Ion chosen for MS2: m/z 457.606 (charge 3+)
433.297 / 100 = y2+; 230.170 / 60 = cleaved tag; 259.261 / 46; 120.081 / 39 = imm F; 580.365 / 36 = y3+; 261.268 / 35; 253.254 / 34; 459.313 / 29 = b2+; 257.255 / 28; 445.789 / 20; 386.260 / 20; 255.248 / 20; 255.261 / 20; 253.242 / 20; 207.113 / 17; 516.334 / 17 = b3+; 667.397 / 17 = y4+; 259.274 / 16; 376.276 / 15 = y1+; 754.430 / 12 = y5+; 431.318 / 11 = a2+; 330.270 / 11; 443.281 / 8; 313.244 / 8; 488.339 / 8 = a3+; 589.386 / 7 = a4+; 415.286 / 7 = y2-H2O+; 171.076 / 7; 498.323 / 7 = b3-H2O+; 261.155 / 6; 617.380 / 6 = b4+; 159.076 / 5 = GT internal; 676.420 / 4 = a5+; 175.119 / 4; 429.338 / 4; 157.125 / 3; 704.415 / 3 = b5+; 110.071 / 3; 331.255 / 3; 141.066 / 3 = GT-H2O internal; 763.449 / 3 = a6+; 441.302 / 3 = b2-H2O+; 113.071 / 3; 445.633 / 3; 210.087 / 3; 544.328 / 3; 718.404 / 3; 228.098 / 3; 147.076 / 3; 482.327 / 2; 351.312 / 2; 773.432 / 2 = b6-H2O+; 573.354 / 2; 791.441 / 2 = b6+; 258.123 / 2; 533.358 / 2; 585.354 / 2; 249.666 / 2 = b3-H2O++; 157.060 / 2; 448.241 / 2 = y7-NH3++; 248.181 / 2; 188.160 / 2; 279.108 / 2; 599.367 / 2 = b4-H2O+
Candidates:
  TK(tmt)GTSSFGK(tmt) (near certain, 99%)
PTMs: a TMT 6/10/11-plex tag on K2 and a TMT 6/10/11-plex tag on K9
Molecular formula: C55[13C]8H105N13[15N]2O18
Bonds covered: 7 of 8
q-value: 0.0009
Organism: Mytilus galloprovincialis
Order taken from the database: T1-K2

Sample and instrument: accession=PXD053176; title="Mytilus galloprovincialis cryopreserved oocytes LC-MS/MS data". The sample under study is from Mytilus galloprovincialis. Sample details: material: oocytes; multiplexed conditions: seawater control, DMSO 1.5 M, ethylene glycol 1.5 M, each cryoprotectant with flash freezing or monitored slow freezing; fraction: 6. Protease used: trypsin. Data were collected on LTQ Orbitrap Elite.